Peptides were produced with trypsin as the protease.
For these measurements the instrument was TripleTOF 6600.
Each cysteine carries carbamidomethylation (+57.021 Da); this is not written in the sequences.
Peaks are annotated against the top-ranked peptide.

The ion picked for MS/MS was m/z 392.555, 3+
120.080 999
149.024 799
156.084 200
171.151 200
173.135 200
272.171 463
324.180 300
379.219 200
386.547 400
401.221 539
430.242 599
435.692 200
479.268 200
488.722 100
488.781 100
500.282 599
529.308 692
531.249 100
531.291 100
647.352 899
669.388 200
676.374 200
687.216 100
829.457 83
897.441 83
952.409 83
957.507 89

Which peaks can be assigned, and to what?
272.171 y2, 401.221 y3, 500.282 y4, 647.352 y5, 324.180 y5^2, 430.242 b4, 529.308 b5, 676.374 b6, 379.219 b7-H2O^2, 386.547 parent-H2O^3, 120.080 imm. F

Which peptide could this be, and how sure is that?
RTTAVFVEPR (99%)

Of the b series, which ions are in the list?
b4, b5 and b6.

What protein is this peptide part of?
Pullulanase 1, chloroplastic (LOC101497394, A0A3Q7YF48), residues 942 to 951.